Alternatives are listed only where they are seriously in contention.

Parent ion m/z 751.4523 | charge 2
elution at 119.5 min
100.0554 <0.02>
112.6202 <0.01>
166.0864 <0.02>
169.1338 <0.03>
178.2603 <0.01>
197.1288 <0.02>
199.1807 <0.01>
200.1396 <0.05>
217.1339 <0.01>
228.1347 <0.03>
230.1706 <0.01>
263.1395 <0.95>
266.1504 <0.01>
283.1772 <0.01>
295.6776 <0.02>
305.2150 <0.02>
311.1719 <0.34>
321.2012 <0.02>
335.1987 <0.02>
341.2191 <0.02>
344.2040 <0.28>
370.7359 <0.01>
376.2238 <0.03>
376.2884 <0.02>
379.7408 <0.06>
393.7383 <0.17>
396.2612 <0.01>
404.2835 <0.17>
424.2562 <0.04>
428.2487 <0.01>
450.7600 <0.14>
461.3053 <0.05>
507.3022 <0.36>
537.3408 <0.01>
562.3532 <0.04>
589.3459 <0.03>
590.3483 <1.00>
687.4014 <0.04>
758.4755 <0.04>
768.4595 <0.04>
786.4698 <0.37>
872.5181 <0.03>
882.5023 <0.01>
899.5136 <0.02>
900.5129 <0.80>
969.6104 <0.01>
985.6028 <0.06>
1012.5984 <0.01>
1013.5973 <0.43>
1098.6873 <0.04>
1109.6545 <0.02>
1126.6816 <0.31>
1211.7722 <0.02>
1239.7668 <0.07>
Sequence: [TMTpro]-VGEPVNLLIPF - very strong, 99%
Modified residues: a TMTpro tag on the N-terminus
Formula: C66[13C]7H117N13[15N]2O18
Precursor mass error: +1.6 ppm
Share of listed intensity explained: 80%
Cleavages seen: 10 of 10
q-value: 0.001
Organism: Mus musculus
Measured neutral mass: 1500.890 Da
Specificity: one end was not made by the enzyme
Fragment matches: y1 166.09, y2 263.14, y3 376.22, b1 404.28, b2 461.31, b3 590.35, b4 687.40, b5 786.47, b6 900.51, b7 1013.60, b8 1126.68, b9 1239.77, b5-H2O 768.46, b6-H2O 882.50, b8-NH3 1109.65, a1 376.29, a3 562.35, a5 758.48, a6 872.52, a7 985.60, a8 1098.69, a9 1211.77, internal PV-CO 169.13, internal PV 197.13, internal NL-CO 200.14, internal NL 228.13, internal PVN 311.17, internal NLL 341.22, internal PVNL 424.26, internal PVNLL 537.34, tag ion 305.22

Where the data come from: The sample comes from Mus musculus. Experimental condition: material: heart. Peptides were generated by digestion with trypsin. Spectra were recorded on Orbitrap Fusion Lumos using HCD fragmentation.